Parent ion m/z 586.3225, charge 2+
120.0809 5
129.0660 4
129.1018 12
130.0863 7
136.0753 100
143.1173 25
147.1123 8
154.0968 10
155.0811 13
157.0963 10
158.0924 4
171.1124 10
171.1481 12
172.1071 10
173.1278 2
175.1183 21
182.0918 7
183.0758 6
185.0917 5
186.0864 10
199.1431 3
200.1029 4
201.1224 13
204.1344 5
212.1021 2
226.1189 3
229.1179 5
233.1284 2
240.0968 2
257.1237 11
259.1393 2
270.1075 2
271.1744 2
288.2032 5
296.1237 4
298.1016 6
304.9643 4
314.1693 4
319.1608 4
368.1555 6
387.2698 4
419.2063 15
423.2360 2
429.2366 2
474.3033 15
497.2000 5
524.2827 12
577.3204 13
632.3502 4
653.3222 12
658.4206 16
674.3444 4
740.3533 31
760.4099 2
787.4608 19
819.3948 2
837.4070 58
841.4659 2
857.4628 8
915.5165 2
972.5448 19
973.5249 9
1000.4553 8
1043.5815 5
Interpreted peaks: 158.0924: y1-NH3, 172.1071: a2, 175.1183: y1, 182.0918: b2-H2O, 183.0758: b2-NH3, 200.1029: b2, 240.0968: b3-NH3, 257.1237: b3, 271.1744: y2-NH3, 288.2032: y2, 314.1693: internal EAL, 368.1555: b4-NH3, 387.2698: y3, 474.3033: y4, 497.2000: b5-NH3, 577.3204: precursor-H2O++, 658.4206: y6, 787.4608: y7, 915.5165: y8, 972.5448: y9, 1043.5815: y10
Possible peptides:
#1 QAGQEALSVLR, very high
Chemical formula: C49H86N16O17; Monoisotopic mass: 1170.6357 Da; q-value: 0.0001

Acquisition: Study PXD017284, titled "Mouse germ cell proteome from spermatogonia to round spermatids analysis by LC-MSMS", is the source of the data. Material from Mus musculus was analysed. The sample: material: male germ cells; fraction: fraction 2. Protein digestion was performed with trypsin. Mass spectrometer: Q Exactive HF. Fragmentation method: HCD.